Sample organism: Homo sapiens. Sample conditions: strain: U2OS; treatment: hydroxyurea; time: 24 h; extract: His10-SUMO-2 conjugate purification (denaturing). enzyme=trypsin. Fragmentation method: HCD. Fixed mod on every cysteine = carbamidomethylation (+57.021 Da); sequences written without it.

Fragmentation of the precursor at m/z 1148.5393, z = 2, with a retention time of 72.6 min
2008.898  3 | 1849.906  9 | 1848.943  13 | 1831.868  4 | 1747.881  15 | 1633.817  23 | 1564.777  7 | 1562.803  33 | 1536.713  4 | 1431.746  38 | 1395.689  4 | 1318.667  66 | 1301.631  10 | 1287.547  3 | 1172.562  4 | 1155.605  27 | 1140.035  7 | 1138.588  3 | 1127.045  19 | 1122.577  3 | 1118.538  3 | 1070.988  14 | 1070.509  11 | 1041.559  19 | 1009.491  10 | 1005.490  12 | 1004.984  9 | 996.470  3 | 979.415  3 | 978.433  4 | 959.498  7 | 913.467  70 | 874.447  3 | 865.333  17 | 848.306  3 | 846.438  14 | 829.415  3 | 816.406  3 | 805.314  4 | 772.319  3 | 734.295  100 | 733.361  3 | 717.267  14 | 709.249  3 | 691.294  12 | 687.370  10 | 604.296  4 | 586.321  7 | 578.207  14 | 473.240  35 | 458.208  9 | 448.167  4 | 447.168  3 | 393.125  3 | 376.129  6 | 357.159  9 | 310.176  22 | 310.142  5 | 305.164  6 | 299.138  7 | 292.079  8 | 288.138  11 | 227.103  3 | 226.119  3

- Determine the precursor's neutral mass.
  Computed: 2295.064 Da. Method: (m/z − 1.00728) × 2.

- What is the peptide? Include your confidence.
  * [+43.0058]-LMCTNAMIYNKPETIYYK	90%

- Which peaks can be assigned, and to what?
  m/z 227.10: internal PE
m/z 288.14: b2
m/z 292.08: internal MC
m/z 310.18: y2
m/z 376.13: internal CTN
m/z 393.13: internal MCT
m/z 447.17: internal CTNA
m/z 448.17: b3
m/z 473.24: y3
m/z 586.32: y4
m/z 604.30: internal PETIY
m/z 687.37: y5
m/z 717.27: b6-NH3
m/z 734.30: b6
m/z 816.41: y6
m/z 848.31: b7-NH3
m/z 865.33: b7
m/z 874.45: y14++
m/z 913.47: y7
m/z 978.43: b8
m/z 996.47: y16-NH3++
m/z 1004.98: y16++
m/z 1005.49: y16++ isotope
m/z 1041.56: y8
m/z 1070.51: y17++
m/z 1138.59: y9-NH3
m/z 1140.04: precursor-NH3++
m/z 1155.61: y9
m/z 1301.63: y10-NH3
m/z 1318.67: y10
m/z 1431.75: y11
m/z 1562.80: y12
m/z 1633.82: y13
m/z 1747.88: y14
m/z 1831.87: y15-NH3
m/z 1848.94: y15

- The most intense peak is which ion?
  m/z 734.295 corresponds to b6, i.e. the first 6 residues (LMCTNA), charge 1+.

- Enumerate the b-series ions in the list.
  b2, b3, b6, b7 and b8.

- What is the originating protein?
  Bromodomain-containing protein 7 (BRD7, Q9NPI1), residues 202 to 219.

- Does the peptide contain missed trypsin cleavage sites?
  No, none.